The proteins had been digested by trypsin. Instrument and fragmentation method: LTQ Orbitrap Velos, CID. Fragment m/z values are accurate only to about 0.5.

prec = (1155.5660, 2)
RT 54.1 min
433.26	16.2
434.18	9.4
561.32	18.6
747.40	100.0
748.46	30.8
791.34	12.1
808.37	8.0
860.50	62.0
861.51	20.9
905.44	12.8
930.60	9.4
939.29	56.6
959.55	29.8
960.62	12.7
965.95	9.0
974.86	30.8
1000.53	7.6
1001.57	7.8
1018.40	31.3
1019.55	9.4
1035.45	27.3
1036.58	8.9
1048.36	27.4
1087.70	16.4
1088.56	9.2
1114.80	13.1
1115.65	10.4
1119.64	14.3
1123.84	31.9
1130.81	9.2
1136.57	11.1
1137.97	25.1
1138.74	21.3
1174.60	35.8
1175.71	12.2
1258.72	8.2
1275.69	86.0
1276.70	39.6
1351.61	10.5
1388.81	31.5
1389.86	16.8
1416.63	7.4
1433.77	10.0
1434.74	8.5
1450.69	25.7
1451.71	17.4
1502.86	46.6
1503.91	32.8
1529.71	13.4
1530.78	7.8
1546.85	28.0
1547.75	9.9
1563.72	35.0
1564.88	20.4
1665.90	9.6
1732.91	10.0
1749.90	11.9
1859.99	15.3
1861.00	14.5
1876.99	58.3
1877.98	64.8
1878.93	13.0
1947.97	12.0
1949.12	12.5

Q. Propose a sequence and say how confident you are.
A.
1. TNM(+15.99)APNYNITSQVIWQTANK - confident

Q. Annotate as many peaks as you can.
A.
- y_4, 433.26
- b_4, 434.18
- y_5, 561.32
- y_6, 747.40
- y_6 iso1, 748.46
- b_7-NH3, 791.34
- b_7, 808.37
- y_7, 860.50
- y_7 iso1, 861.51
- b_8-NH3, 905.44
- y_16^2+, 939.29
- y_8, 959.55
- y_8 iso1, 960.62
- y_17^2+, 974.86
- b_9-NH3, 1018.40
- b_9-NH3 iso1, 1019.55
- b_9, 1035.45
- b_9 iso1, 1036.58
- y_18^2+, 1048.36
- y_9, 1087.70
- y_9 iso1, 1088.56
- b_10, 1136.57
- y_10, 1174.60
- y_10 iso1, 1175.71
- y_11-NH3, 1258.72
- y_11, 1275.69
- y_11 iso1, 1276.70
- b_12, 1351.61
- y_12, 1388.81
- y_12 iso1, 1389.86
- b_13, 1450.69
- b_13 iso1, 1451.71
- y_13, 1502.86
- y_13 iso1, 1503.91
- b_14, 1563.72
- b_14 iso1, 1564.88
- y_14, 1665.90
- b_15-NH3, 1732.91
- b_15, 1749.90
- y_16-NH3 or b_16-H2O, 1859.99
- y_16, 1876.99
- y_17, 1947.97
- y_17 iso1, 1949.12

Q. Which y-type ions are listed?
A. y4, y5, y6, y7, y8, y9, y10, y11, y12, y13, y14, y16, y17 and y18.